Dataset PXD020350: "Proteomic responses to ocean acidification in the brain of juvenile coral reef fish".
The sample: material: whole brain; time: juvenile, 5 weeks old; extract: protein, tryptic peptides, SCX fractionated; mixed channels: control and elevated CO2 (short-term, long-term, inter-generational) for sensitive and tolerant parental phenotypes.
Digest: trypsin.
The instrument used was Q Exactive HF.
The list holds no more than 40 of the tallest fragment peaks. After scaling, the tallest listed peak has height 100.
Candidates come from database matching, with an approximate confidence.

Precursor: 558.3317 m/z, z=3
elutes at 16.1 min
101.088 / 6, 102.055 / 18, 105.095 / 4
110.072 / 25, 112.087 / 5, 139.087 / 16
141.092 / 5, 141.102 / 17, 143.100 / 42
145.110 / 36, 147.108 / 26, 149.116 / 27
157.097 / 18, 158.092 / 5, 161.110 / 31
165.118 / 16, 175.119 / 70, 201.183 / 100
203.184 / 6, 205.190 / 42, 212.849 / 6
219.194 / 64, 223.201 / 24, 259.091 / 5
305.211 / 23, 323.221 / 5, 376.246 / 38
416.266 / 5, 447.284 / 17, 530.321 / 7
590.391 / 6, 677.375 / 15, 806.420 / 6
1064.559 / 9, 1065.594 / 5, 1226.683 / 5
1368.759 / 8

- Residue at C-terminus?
  R, that is, arginine.

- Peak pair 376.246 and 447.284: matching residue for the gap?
  The gap comes to 71.038. The residue that fits is alanine (A), residue mass 71.037.

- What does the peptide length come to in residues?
  It contains 9 residues.

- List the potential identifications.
  #1 [+304.2054]-AATEEFIK[+304.2054]R	confident, 99%

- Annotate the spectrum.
  175.119: y1
1226.683: y7
376.246: b1
447.284: b2
677.375: b4
806.420: b5
158.092: y1-17
590.391: y2-17
530.321: b3-18
102.055: imm. E
112.087: imm. R-17
305.211: whole tag